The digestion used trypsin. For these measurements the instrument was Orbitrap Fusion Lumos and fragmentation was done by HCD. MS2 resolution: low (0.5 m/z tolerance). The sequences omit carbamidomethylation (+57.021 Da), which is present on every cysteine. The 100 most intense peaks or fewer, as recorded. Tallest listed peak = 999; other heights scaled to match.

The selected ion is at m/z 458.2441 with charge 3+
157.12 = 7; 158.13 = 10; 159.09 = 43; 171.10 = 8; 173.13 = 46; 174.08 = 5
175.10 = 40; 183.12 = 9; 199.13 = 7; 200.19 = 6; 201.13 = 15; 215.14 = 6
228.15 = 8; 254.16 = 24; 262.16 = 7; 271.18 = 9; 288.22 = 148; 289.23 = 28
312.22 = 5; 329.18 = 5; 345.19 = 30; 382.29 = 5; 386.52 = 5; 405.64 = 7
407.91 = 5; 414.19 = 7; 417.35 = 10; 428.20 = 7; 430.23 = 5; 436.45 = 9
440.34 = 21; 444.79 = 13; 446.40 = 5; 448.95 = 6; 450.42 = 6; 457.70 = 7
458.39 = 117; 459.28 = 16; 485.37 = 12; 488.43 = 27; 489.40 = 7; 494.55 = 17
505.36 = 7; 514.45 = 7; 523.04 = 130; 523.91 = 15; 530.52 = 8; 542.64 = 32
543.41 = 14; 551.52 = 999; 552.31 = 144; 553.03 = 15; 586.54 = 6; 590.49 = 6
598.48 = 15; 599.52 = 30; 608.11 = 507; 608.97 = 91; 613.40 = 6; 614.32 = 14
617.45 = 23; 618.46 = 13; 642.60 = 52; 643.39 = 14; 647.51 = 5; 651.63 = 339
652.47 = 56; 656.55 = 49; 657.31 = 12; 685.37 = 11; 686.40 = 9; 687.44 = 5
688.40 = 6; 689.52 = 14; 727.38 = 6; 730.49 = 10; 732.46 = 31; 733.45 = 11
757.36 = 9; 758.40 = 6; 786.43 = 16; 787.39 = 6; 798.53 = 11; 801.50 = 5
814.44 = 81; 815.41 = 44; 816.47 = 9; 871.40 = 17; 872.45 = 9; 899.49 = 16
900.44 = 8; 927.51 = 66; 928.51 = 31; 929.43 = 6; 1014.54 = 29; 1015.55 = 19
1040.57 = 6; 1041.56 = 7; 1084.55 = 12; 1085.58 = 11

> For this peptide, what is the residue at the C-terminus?
Arginine, i.e. R.

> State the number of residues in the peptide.
13 residues in total.

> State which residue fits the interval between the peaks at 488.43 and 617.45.
The step is 129.02; glutamate (E) has residue mass 129.04 and matches it.

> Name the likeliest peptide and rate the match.
* ASLGGVRDEAEIR	99%

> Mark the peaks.
b2 (159.09), y1 (175.10), b3-18 (254.16), y2 (288.22), y4 (488.43), y4 13C (489.40), y9^2 (523.04), y10^2 (551.52), y11^2 (608.11), y5 (617.45), y12^2 (651.63), y6 (732.46), y6 13C (733.45)

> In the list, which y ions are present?
y1, y2, y4, y5, y6, y9, y10, y11 and y12.

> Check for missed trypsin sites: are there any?
No cut occurred after R7, so the count is 1.

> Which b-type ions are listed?
b2.

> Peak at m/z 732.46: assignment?
The identity of the m/z 732.46 peak is y6: the last 6 residues (DEAEIR), charge 1+.